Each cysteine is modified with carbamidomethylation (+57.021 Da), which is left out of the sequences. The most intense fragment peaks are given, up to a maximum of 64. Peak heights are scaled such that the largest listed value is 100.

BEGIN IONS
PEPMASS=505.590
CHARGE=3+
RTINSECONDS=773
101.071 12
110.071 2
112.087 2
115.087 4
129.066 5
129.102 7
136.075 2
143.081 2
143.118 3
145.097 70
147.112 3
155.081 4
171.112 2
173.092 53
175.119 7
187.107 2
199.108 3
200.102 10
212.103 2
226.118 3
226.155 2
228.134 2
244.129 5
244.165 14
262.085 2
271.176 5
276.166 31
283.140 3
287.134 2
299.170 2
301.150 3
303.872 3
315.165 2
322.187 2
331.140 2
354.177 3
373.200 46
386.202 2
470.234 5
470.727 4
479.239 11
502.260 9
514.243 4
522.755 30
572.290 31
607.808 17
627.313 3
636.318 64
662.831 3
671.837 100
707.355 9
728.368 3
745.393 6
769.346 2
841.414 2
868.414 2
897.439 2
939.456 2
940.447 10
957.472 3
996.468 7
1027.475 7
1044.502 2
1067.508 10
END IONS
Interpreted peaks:
175.119 → y1 +R
276.166 → y2 +T
502.260 → y4 +PE
745.393 → y6 +SR
373.200 → y6 2+
957.472 → y8 +PD
479.239 → y8 2+
1044.502 → y9 +S
522.755 → y9 2+
572.290 → y10 2+ +V
607.808 → y11 2+ +A
636.318 → y12 2+ +G
671.837 → y13 2+ +A
707.355 → y14 2+ +A
173.092 → b2 +TA
244.129 → b3 +A
301.150 → b4 +G
728.368 → y6-NH3
939.456 → y8-H2O
940.447 → y8-NH3
470.234 → y8-H2O 2+
470.727 → y8-NH3 2+
1027.475 → y9-NH3
514.243 → y9-NH3 2+
627.313 → y12-H2O 2+
662.831 → y13-H2O 2+
155.081 → b2-H2O
226.118 → b3-H2O
283.140 → b4-H2O
354.177 → b5-H2O
996.468 → b11-NH3
145.097 → a2
101.071 → internal AG-CO
115.087 → internal AA-CO
129.066 → internal AG
143.081 → internal AA
143.118 → internal AV-CO
171.112 → internal AV
187.107 → internal VS
200.102 → internal AAG
228.134 → internal GAV
299.170 → internal AGAV
315.165 → internal GAVS
112.087 → immonium R-NH3
Rank 1: TAAGAVSPDSRPETR [confident, 99%]
Chemical formula: C61H103N21O24
Theoretical neutral mass: 1513.7485 Da
Explained intensity: 89%
Bond coverage: 11 of 14
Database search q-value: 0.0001
Observed mass: 1513.748 Da

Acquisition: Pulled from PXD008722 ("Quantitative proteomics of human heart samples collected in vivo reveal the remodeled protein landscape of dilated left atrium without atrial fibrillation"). The sample material stems from Homo sapiens. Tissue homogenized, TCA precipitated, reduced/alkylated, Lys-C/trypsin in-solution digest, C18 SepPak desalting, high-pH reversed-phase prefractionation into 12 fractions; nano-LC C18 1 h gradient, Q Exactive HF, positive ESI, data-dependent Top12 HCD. The sample: material: right atrium biopsy; clinical group: mitral valve regurgitation; fraction: 12. Proteins were subjected to digestion with trypsin. Which fragmentation method? HCD.